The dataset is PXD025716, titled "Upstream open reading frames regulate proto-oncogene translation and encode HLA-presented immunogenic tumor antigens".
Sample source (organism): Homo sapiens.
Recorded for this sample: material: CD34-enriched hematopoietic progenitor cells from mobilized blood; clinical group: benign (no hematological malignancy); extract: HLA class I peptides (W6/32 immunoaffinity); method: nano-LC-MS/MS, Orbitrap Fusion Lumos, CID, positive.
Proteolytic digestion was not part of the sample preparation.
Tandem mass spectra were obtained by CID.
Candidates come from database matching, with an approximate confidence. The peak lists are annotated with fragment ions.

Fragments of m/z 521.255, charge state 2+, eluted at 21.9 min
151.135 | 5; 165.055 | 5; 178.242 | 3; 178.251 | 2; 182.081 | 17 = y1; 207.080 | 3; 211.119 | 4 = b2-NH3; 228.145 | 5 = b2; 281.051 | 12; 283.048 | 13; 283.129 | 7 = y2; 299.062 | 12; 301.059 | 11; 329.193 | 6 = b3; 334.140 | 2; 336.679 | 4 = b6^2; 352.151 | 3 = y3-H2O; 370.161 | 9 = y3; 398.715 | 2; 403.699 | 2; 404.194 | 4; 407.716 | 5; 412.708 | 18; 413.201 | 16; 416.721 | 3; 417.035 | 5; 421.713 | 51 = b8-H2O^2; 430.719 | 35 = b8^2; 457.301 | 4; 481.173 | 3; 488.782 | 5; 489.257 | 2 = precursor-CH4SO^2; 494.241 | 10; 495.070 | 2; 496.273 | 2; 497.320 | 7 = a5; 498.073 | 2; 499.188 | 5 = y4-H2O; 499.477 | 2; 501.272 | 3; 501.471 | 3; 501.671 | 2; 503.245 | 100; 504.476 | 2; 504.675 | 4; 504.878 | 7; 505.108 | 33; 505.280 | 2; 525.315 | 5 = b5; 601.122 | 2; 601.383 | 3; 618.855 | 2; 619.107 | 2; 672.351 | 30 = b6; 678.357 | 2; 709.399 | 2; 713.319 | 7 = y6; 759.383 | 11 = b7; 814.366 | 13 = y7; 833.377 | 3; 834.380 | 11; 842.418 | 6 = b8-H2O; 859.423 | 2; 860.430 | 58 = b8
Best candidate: ARTPVM(ox)STY, firm
Mods: oxidation on M6 | Intensity explained: 46% | Protein's organism: Homo sapiens | Measured neutral mass: 1040.495 Da | Order not shown by the fragments: A1-R2, P4-V5